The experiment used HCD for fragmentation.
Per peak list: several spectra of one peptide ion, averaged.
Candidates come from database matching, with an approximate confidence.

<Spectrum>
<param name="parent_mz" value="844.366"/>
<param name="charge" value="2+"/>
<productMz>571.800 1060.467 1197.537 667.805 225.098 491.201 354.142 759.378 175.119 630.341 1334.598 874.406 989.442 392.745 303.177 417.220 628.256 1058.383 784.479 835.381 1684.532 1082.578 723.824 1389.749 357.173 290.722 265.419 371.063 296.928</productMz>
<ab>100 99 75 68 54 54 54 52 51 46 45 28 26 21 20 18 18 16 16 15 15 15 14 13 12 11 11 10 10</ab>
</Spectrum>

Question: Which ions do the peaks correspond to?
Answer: 175.119 y1 | 630.341 y5 | 759.378 y6 | 874.406 y7 | 989.442 y8 | 1060.467 y9 | 1197.537 y10 | 1334.598 y11 | 667.805 y11++ | 225.098 b2 | 354.142 b3 | 491.201 b4 | 628.256 b5 | 1058.383 b9 | 723.824 y12-NH3++ | 835.381 precursor-H2O++

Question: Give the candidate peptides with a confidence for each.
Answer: SHEHHADDEPC[Carbamidomethyl]VVR, 99%

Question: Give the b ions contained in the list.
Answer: b2, b3, b4, b5 and b9.